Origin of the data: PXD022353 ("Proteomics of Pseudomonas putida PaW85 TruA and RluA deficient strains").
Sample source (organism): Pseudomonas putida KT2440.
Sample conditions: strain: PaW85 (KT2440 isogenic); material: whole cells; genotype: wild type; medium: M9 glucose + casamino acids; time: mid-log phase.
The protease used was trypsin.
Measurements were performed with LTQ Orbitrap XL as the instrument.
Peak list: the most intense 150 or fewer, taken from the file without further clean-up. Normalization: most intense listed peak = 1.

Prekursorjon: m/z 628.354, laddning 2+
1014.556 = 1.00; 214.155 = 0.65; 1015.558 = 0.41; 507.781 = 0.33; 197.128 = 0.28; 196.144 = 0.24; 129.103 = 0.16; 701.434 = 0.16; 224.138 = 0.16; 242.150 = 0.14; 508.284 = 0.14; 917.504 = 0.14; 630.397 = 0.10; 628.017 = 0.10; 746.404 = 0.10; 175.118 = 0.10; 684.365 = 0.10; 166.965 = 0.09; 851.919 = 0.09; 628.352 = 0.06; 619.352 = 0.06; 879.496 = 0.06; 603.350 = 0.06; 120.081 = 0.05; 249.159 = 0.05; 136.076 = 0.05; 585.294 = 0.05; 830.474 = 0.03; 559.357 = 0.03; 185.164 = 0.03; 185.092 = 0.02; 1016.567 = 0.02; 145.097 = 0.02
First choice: QLPSEAALSLAR
Conf.: almost certain, 99%
Elemental formula: C54H94N16O18
Calculated monoisotopic mass: 1254.6932 Da
Explained intensity: 70%
Cleavages seen: 7 of 11
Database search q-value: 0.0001
Source protein: Flagellin FlaG (PP_4377, Q88ES6)
Residues: 89-100
Taxon: Pseudomonas putida
Fragment annotation: y1 (175.118) | y5 (559.357) | y6 (630.397) | y7 (701.434) | y8 (830.474) | y9 (917.504) | y10 (1014.556) | y10^2 (507.781) | b2 (242.150) | b2-H2O (224.138) | a2 (214.155) | precursor-H2O^2 (619.352) | precursor^2 (628.352) | PS internal (185.092) | y10^2+i (508.284) | y10+i (1015.558) | y10+2i (1016.567)